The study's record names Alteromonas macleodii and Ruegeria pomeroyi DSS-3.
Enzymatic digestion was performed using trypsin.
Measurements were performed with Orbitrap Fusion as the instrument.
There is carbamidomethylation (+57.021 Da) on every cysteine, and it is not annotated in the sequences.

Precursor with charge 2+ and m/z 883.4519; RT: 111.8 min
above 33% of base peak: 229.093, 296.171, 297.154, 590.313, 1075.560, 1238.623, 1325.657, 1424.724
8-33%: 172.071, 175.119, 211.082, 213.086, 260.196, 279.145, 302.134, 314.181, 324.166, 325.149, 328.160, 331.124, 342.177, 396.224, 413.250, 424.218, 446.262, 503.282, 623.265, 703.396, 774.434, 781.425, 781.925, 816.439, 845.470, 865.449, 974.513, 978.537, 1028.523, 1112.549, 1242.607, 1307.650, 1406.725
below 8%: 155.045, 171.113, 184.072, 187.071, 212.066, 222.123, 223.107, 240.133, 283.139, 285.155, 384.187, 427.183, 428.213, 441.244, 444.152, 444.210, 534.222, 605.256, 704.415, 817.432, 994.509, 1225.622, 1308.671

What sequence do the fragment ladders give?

The precursor at m/z 883.4519 with charge 2+ has a neutral mass of 1764.889 Da.

The y series goes from the C-terminus, and its starting value is water plus a proton (19.018):
y2 260.196: +241.178 = maybe K + L/I; order not shown
y? 446.262: +186.066 = maybe W, or A + D, or E + G; order not shown
y? 503.282: +57.020 = G
y? 590.313: +87.031 = S
y? 703.396: +113.083 = L/I
y? 774.434: +71.038 = A
y? 845.470: +71.036 = A
y? 974.513: +129.043 = E
y? 1075.560: +101.047 = T
y? 1238.623: +163.063 = Y
y? 1325.657: +87.034 = S
y? 1424.724: +99.067 = V
Delta (MH+ - last y): 341.17 = an unread stretch

b ions: N-terminus first, starting mass one proton (1.007):
b2 172.071: +171.064 = maybe G + N; order not shown
b3 229.093: +57.022 = G
b4 342.177: +113.084 = L/I
b5 441.244: +99.067 = V

The steps fix [gap 171.064]GLVSYTEAALSG[gap 186.066][gap 241.178], where a mass stands for residues that they leave open. Each L may be isoleucine.

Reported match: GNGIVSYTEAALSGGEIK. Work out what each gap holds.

- GN: calculated 171.064, observed 171.064
- GE: calculated 186.064, observed 186.066
- IK: calculated 241.179, observed 241.178
Whole peptide: calculated 1764.889 Da, measured 1764.889.

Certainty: 0.98
Marked peaks:
155.045,b2-NH3+
171.113,internal GI
172.071,b2+
187.071,internal GE
211.082,b3-H2O+
212.066,b3-NH3+
229.093,b3+
260.196,y2+
285.155,internal NGI
302.134,internal TEA
314.181,a4+
324.166,b4-H2O+
325.149,b4-NH3+
331.124,internal SGGE
342.177,b4+
413.250,a5+
424.218,b5-NH3+
441.244,b5+
446.262,y4+
503.282,y5+
590.313,y6+
703.396,y7+
774.434,y8+
845.470,y9+
974.513,y10+
1075.560,y11+
1238.623,y12+
1307.650,y13-H2O+
1325.657,y13+
1406.725,y14-H2O+
1424.724,y14+